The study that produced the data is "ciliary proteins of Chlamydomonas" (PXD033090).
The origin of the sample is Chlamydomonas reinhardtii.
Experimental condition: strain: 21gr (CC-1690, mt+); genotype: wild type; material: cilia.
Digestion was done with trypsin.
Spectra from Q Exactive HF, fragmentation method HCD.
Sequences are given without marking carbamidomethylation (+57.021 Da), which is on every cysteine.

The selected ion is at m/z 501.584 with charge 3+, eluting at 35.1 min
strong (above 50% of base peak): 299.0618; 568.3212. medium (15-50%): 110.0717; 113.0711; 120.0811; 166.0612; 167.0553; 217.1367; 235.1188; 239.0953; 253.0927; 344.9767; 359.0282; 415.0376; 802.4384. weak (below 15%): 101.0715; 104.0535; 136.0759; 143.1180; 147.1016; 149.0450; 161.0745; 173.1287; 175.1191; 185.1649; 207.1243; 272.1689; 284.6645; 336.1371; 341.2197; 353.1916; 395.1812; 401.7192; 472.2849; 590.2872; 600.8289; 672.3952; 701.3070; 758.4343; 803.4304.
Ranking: {"GMFLHDPHPQAPR": "99%"}
Formula: C67H99N21O17S
Monoisotopic mass: 1501.7249 Da
Cleavages seen: 6 of 12
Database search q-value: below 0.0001
Organism: Chlamydomonas reinhardtii
Neutral mass: 1501.730 Da
Order taken from the database: G1-F3, L4-D6, P9-A11
Explained peaks: imm Q = 101.0715 | imm M = 104.0535 | imm H = 110.0717 | imm F = 120.0811 | a2 = 161.0745 | y1 = 175.1191 | y2 = 272.1689 | y5++ = 284.6645 | b3 = 336.1371 | y6++ = 353.1916 | y7++ = 401.7192 | y5 = 568.3212 | b6 = 701.3070 | y7 = 802.4384